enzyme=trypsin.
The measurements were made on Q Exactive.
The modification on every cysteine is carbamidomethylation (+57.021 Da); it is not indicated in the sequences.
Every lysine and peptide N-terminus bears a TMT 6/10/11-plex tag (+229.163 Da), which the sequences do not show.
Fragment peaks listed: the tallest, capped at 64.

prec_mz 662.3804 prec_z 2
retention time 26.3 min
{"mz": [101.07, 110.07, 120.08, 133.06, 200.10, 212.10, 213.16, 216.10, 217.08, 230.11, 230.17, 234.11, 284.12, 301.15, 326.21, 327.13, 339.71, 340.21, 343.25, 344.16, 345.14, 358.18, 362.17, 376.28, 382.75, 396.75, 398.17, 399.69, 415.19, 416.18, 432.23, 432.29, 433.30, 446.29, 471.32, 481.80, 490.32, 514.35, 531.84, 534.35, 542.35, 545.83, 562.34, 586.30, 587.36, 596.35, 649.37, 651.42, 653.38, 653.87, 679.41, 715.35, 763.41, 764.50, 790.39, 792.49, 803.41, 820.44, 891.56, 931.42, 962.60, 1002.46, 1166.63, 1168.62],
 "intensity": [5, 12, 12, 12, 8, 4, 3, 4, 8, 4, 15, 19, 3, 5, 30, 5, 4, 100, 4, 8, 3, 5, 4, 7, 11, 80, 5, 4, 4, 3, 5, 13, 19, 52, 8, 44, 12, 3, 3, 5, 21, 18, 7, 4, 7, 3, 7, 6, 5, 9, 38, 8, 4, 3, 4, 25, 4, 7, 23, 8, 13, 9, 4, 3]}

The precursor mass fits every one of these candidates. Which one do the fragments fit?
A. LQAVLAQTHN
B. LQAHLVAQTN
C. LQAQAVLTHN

(B)
A count of matched b and y ions gives 5 for A, 15 for B and 5 for C.

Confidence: near certain, 99%
Assigned peaks: [(133.06, "y1"), (234.11, "y2"), (362.17, "y3"), (343.25, "b1"), (471.32, "b2"), (542.35, "b3"), (679.41, "b4"), (792.49, "b5"), (396.75, "b5++"), (891.56, "b6"), (446.29, "b6++"), (962.60, "b7"), (481.80, "b7++"), (545.83, "b8++"), (596.35, "b9++"), (216.10, "y2-H2O"), (217.08, "y2-NH3"), (344.16, "y3-H2O"), (345.14, "y3-NH3"), (415.19, "y4-H2O"), (416.18, "y4-NH3"), (587.36, "b9-H2O++"), (514.35, "a3"), (651.42, "a4"), (764.50, "a5"), (653.38, "p-H2O++"), (653.87, "p-NH3++"), (200.10, "internal QA"), (212.10, "internal QT-H2O"), (213.16, "internal LV"), (230.11, "internal QT"), (301.15, "internal AQT"), (101.07, "Q immonium"), (110.07, "H immonium"), (230.17, "tag ion")]